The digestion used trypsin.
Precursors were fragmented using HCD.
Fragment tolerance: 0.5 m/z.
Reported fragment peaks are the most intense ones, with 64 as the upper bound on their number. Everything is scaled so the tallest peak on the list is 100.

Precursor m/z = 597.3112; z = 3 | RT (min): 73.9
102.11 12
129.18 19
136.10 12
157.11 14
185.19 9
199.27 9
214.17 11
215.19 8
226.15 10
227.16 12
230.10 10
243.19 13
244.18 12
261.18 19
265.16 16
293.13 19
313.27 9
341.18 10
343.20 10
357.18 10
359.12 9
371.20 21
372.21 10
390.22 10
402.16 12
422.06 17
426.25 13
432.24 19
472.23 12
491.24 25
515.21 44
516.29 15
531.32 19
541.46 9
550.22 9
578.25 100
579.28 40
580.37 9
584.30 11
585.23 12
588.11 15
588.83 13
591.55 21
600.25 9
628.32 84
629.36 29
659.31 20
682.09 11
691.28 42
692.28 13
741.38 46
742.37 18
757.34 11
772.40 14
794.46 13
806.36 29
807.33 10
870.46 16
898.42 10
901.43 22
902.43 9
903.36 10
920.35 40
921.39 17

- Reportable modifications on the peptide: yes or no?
  No.

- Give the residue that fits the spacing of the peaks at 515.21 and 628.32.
  With a residue mass of 113.08, leucine or isoleucine (L/I) matches the gap of 113.11.

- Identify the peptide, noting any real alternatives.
  SDKAILLENDLSTENK
Match confidence: confident

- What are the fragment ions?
  261.18 → y2
390.22 → y3
491.24 → y4
578.25 → y5
691.28 → y6
806.36 → y7
920.35 → y8
794.46 → y14^2+
402.16 → b4
515.21 → b5
628.32 → b6
741.38 → b7
371.20 → b7^2+
870.46 → b8
550.22 → b10^2+
591.55 → parent-H2O^3+
516.29 → b5 M+1
579.28 → y5 M+1
629.36 → b6 M+1
692.28 → y6 M+1
742.37 → b7 M+1
807.33 → y7 M+1
921.39 → y8 M+1

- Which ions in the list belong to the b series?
  b4, b5, b6, b7, b8 and b10.